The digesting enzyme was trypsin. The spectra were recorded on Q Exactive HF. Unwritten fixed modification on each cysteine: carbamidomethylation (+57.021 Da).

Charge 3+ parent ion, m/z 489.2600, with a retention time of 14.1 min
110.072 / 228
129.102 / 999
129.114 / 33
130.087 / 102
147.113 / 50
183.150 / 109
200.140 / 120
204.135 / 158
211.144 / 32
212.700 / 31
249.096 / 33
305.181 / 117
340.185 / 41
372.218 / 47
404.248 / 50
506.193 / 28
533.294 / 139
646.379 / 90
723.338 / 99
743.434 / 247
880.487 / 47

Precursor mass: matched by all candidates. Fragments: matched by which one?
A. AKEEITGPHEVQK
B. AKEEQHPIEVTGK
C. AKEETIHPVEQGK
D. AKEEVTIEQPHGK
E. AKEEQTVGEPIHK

B, sequence AKEEQHPIEVTGK. Matching the b and y ions to the spectrum gives 2 for A, 11 for B, 3 for C, 3 for D and 3 for E.

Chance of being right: 0.99
Identified fragments: 129.10 (y1-H2O+); 743.43 (y7+); 110.07 (imm H); 204.14 (y2+); 533.29 (y5+); 200.14 (b2+); 305.18 (y3+); 183.15 (internal PI-CO); 130.09 (y1-NH3+); 723.34 (b6+); 646.38 (y6+); 404.25 (y4+); 147.11 (y1+); 880.49 (y8+); 372.22 (y7++); 340.19 (internal PIE); 211.14 (internal PI)